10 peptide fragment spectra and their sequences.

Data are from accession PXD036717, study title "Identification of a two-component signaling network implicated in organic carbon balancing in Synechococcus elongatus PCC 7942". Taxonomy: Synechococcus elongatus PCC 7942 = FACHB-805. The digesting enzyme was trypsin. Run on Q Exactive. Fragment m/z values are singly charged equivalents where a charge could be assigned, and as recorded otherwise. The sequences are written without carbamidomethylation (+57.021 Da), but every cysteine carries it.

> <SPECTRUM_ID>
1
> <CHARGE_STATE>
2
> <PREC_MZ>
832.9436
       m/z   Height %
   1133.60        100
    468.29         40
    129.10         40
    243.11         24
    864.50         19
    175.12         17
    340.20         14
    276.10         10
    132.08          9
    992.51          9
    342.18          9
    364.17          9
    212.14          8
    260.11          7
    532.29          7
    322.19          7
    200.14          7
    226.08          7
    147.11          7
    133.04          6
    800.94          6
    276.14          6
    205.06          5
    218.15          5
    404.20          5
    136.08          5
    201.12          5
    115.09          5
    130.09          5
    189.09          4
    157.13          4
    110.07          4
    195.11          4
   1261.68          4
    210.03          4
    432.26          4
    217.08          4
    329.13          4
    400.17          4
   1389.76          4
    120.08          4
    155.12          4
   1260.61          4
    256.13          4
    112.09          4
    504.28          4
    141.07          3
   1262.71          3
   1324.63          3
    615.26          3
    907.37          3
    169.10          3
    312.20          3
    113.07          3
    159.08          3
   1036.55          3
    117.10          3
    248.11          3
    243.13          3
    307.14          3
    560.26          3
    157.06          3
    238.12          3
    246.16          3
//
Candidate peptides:
  KM[+15.9949]GAKPGDAFTISLGR [90%]
Intensity explained: 48%
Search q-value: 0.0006
Peak identities: 175.12 is y1, 432.26 is y4, 864.50 is y8, 1036.55 is y10, 1133.60 is y11, 1389.76 is y14, 276.14 is b2, 404.20 is b4, 532.29 is b5, 212.14 is b2-CH4SO, 340.20 is b4-CH4SO, 468.29 is b5-CH4SO, 800.94 is parent-CH4SO^2+, 276.10 is int M[+15.9949]GA, 112.09 is Imm-R-NH3, 120.08 is Imm-F

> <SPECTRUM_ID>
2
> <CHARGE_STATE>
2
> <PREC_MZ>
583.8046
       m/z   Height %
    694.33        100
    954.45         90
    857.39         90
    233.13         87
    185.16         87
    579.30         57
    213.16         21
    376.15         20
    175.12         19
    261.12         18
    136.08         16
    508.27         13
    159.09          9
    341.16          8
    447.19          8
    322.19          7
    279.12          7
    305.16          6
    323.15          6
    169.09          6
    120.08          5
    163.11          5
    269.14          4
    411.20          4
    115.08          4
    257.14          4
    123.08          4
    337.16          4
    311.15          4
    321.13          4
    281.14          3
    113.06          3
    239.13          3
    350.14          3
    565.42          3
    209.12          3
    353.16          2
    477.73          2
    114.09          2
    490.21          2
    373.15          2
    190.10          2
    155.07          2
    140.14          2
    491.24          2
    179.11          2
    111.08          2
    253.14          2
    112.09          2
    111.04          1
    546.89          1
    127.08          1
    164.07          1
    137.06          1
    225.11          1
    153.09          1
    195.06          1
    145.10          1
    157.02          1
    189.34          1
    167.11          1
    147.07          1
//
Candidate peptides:
  LVPYDAWFR [99%]
Intensity explained: 86%
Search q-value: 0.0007
Peak identities: 175.12 is y1, 322.19 is y2, 508.27 is y3, 579.30 is y4, 694.33 is y5, 857.39 is y6, 954.45 is y7, 477.73 is y7^2+, 213.16 is b2, 305.16 is y2-NH3, 491.24 is y3-NH3, 185.16 is a2, 233.13 is int PY-CO, 261.12 is int PY, 350.14 is int YDA, 373.15 is int DAW, 376.15 is int PYD, 447.19 is int PYDA, 112.09 is Imm-R-NH3, 120.08 is Imm-F, 136.08 is Imm-Y, 159.09 is Imm-W

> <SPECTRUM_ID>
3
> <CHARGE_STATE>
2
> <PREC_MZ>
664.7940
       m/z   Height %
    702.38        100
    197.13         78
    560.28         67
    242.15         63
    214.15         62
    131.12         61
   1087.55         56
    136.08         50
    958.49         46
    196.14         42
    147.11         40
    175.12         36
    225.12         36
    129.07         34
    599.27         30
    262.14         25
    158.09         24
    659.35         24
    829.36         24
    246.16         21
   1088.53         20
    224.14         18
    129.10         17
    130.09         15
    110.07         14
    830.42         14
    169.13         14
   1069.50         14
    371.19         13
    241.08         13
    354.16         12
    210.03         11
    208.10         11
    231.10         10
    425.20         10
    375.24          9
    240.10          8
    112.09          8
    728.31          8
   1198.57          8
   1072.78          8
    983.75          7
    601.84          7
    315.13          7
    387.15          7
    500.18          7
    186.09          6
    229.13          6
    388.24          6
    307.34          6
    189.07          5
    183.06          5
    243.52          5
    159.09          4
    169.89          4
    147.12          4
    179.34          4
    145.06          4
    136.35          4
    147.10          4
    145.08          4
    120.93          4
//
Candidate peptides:
  QIEETESSYDK [99%]
Intensity explained: 33%
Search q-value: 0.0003
Peak identities: 147.11 is y1, 262.14 is y2, 425.20 is y3, 599.27 is y5, 728.31 is y6, 829.36 is y7, 242.15 is b2, 371.19 is b3, 129.10 is y1-H2O, 130.09 is y1-NH3, 224.14 is b2-H2O, 225.12 is b2-NH3, 354.16 is b3-NH3, 214.15 is a2, 136.08 is Imm-Y

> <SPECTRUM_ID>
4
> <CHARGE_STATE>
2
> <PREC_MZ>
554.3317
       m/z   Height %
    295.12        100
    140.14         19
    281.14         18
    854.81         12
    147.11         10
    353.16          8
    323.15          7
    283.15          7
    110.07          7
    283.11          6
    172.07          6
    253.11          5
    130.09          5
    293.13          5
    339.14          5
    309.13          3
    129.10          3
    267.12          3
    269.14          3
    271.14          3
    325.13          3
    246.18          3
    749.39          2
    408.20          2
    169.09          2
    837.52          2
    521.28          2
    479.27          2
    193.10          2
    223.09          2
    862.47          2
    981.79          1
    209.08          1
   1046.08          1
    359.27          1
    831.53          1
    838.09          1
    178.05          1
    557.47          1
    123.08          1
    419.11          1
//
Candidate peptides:
  NGVHIIDLVK [99%]
Intensity explained: 18%
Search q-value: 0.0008
Peak identities: 147.11 is y1, 246.18 is y2, 359.27 is y3, 837.52 is y7, 172.07 is b2, 271.14 is b3, 408.20 is b4, 521.28 is b5, 749.39 is b7, 862.47 is b8, 129.10 is y1-H2O, 130.09 is y1-NH3, 110.07 is Imm-H

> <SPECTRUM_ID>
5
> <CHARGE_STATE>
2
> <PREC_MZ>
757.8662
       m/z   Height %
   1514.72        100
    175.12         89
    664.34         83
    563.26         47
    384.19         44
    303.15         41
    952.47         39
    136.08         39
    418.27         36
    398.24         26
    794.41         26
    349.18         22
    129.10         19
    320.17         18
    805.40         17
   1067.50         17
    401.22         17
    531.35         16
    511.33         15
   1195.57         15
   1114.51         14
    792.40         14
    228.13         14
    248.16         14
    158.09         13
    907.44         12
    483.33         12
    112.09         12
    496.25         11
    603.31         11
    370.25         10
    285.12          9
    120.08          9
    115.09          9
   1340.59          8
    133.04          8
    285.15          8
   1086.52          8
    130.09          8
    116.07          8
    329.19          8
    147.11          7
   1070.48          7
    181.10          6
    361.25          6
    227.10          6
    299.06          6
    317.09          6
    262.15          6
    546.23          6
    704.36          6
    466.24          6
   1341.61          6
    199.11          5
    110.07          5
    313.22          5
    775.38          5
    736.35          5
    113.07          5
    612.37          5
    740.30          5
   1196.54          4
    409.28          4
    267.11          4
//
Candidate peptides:
  YRQDFTTTTPER [99%]
Intensity explained: 55%
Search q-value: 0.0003
Peak identities: 175.12 is y1, 401.22 is y3, 603.31 is y5, 704.36 is y6, 805.40 is y7, 952.47 is y8, 1067.50 is y9, 1195.57 is y10, 320.17 is b2, 563.26 is b4, 1114.51 is b9, 1340.59 is b11, 158.09 is y1-NH3, 384.19 is y3-NH3, 303.15 is b2-NH3, 546.23 is b4-NH3, 1086.52 is a9, 1514.72 is parent, 181.10 is int TP-H2O, 199.11 is int TP, 227.10 is int PE, 112.09 is Imm-R-NH3, 120.08 is Imm-F, 136.08 is Imm-Y

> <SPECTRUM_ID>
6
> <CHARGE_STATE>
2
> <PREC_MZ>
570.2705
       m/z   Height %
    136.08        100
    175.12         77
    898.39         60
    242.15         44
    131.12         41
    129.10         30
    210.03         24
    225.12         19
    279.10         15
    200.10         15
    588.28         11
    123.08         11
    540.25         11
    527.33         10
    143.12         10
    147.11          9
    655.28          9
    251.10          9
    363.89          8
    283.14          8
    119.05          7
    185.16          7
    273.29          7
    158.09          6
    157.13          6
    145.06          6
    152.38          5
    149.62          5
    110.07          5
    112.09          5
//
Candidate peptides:
  LQATADYSDR [90%]
Intensity explained: 64%
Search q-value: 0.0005
Peak identities: 175.12 is y1, 540.25 is y4, 655.28 is y5, 898.39 is y8, 242.15 is b2, 158.09 is y1-NH3, 225.12 is b2-NH3, 200.10 is int QA, 251.10 is int YS, 279.10 is int DY, 112.09 is Imm-R-NH3, 136.08 is Imm-Y

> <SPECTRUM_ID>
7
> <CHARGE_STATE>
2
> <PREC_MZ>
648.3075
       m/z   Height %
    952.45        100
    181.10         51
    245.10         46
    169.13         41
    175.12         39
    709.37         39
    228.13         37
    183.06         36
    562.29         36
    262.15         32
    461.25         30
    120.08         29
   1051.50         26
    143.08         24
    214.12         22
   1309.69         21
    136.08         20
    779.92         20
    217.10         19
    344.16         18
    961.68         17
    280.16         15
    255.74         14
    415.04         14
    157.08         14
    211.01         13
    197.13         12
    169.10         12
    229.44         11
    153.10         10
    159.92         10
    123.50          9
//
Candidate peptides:
  M[+15.9949]PVNEFTAQSR [99%]
Intensity explained: 63%
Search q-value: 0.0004
Peak identities: 175.12 is y1, 262.15 is y2, 461.25 is y4, 562.29 is y5, 709.37 is y6, 952.45 is y8, 245.10 is b2, 344.16 is b3, 181.10 is b2-CH4SO, 280.16 is b3-CH4SO, 217.10 is a2, 169.13 is int PV-CO, 197.13 is int PV, 214.12 is int VN, 120.08 is Imm-F

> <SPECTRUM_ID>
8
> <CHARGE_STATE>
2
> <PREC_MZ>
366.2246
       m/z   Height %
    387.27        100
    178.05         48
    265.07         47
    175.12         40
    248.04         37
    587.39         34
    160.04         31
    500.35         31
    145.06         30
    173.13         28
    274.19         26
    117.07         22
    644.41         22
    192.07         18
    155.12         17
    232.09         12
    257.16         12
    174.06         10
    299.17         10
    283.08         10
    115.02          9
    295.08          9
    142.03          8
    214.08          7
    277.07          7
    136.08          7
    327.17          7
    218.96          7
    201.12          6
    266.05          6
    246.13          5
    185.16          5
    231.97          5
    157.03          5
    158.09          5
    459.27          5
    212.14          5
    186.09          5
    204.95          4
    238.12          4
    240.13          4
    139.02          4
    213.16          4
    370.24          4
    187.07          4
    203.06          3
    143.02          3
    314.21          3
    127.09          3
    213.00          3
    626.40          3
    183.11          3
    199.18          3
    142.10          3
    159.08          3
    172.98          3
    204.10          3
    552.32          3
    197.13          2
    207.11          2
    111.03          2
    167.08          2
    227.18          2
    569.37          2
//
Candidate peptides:
  SGSIIVR [99%]
Intensity explained: 53%
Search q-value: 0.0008
Peak identities: 175.12 is y1, 274.19 is y2, 387.27 is y3, 500.35 is y4, 587.39 is y5, 644.41 is y6, 145.06 is b2, 232.09 is b3, 158.09 is y1-NH3, 257.16 is y2-NH3, 370.24 is y3-NH3, 569.37 is y5-H2O, 626.40 is y6-H2O, 214.08 is b3-H2O, 327.17 is b4-H2O, 117.07 is a2, 204.10 is a3, 173.13 is int SI-CO, 183.11 is int SI-H2O, 185.16 is int IV-CO, 199.18 is int II-CO, 201.12 is int SI, 213.16 is int IV, 227.18 is int II, 314.21 is int SII

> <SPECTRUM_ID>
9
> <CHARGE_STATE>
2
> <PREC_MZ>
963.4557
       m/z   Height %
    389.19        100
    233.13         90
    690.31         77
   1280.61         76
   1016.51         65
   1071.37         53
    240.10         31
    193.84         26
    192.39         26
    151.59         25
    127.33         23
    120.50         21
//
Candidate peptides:
  M[+15.9949]IQQETYLNVADNSGAR [90%]
Intensity explained: 67%
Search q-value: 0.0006
Peak identities: 690.31 is y7, 1016.51 is y10, 1280.61 is y12, 389.19 is b3, 233.13 is a2

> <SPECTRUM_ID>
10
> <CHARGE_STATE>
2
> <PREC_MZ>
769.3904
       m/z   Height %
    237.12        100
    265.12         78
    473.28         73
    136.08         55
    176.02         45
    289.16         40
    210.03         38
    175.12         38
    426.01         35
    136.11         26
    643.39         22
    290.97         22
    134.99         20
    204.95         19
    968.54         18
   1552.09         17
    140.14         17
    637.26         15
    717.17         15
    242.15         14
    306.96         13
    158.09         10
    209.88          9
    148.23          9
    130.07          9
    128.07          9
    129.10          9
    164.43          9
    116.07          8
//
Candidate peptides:
  TYLQNQM[+15.9949]AVALGGR [90%]
Intensity explained: 54%
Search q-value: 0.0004
Peak identities: 175.12 is y1, 289.16 is y3, 473.28 is y5, 643.39 is y7, 265.12 is b2, 158.09 is y1-NH3, 237.12 is a2, 242.15 is int LQ, 136.08 is Imm-Y